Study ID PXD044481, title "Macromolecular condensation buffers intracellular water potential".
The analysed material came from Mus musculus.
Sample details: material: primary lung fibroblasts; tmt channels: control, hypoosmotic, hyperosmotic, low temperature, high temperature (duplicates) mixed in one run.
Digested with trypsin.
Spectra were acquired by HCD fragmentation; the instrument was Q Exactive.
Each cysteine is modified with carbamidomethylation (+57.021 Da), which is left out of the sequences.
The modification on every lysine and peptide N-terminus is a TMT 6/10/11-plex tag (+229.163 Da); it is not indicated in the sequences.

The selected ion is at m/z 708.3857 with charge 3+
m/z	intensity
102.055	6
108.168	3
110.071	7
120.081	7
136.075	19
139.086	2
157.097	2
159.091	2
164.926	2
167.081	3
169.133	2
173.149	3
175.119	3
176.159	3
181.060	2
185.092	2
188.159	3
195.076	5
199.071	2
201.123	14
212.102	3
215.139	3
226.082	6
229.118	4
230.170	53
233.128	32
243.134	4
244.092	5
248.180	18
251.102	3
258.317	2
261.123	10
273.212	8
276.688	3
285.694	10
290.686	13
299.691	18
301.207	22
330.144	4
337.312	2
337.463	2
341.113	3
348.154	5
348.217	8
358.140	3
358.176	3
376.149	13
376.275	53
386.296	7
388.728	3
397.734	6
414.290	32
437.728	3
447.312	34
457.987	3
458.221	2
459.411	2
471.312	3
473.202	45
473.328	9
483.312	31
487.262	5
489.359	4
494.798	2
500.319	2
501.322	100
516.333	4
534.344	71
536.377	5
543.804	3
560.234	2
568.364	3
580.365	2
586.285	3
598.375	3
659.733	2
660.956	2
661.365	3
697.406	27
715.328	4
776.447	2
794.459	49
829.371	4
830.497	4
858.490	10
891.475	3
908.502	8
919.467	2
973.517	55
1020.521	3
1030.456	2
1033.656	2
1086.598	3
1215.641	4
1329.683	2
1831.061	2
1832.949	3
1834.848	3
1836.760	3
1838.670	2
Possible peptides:
- ALSPPYDIENPYSAK [99%]
Mods: only the fixed ones | Monoisotopic mass: 2122.1352 Da | Mass error: +0.0 ppm | Intensity explained: 80% | Source protein: Netrin-4 (Ntn4, Q9JI33) | Residues: 200-214 | Taxon: Mus musculus | Order taken from the database: P5-Y6
Assigned peaks:
- 501.322: b3
- 534.344: y3
- 973.517: b7
- 376.275: y1
- 230.170: intact tag
- 794.459: y5
- 473.202: int PPYD
- 447.312: y2
- 233.128: int PY-CO
- 414.290: b2
- 483.312: b3-H2O
- 697.406: y4
- 301.207: b1
- 136.075: Y immonium
- 201.123: int LS
- 376.149: int PYD
- 261.123: int PY
- 858.490: b6
- 473.328: a3
- 908.502: y6
- 273.212: a1
- 386.296: a2
- 102.055: E immonium
- 397.734: y5++
- 226.082: int EN-H2O
- 244.092: int EN
- 348.154: int PYS
- 243.134: int IE
- 229.118: int DI
- 516.333: y3-H2O
- 830.497: a6
- 1215.641: b9
- 715.328: int PPYDIE
- 330.144: int PYS-H2O
- 598.375: b4
- 167.081: int SP-H2O
- 586.285: int PPYDI
- 388.728: y5-H2O++
- 358.176: int PPY
- 1086.598: b8
- 212.102: int NP
- 1020.521: y7-NH3
- 251.102: int YS
- 891.475: y6-NH3
- 215.139: int IE-CO
- 185.092: int SP
- 1329.683: b10
- 580.365: b4-H2O
- 776.447: y5-H2O
- 157.097: int SP-CO